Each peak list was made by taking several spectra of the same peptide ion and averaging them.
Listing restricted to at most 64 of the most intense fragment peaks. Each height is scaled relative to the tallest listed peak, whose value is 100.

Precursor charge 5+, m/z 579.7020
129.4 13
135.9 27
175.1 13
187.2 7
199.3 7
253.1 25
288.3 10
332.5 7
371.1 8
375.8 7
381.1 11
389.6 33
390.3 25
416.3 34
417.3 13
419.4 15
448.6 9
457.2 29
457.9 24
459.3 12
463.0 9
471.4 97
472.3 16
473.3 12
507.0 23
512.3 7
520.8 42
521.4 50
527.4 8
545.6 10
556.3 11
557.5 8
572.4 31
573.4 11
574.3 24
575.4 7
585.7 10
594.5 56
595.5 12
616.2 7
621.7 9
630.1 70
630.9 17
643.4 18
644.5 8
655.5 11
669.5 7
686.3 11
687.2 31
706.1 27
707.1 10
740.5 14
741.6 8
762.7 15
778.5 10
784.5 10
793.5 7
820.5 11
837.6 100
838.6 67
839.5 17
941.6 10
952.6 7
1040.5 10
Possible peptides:
* ARHNGQNYVFALLTGYHDPPAGVQIR, probability 99%
Formula: C130H196N40O36 | Calculated monoisotopic mass: 2893.4736 Da | Matched intensity: 63% | Order not shown by the fragments: A1-N7, G15-Y16, G22-V23
Fragment annotation: Imm-Y = 135.9, y1 = 175.1, y2 = 288.3, y7++ = 371.1, b7++ = 389.6, y3 = 416.3, y3 isotope = 417.3, y8++ = 419.4, b8++ or y13+++ = 471.4, b9++ = 520.8, y10++ = 545.6, y5 = 572.4, y5 isotope = 573.4, b10++ = 594.5, b11++ = 630.1, y6 = 643.4, y6 isotope = 644.5, y12++ = 655.5, b12++ = 686.3, y13++ = 706.1, y7 = 740.5, y7 isotope = 741.6, y14++ = 762.7, b7 = 778.5, b14-H2O++ = 784.5, b14++ = 793.5, y8-NH3 = 820.5, y8 = 837.6, y8 isotope = 838.6, b8 = 941.6, y9 = 952.6, b9 = 1040.5

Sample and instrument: The sample analysed here came from Zea mays. Fragmentation technique: HCD. Fragment tolerance: 0.5 m/z.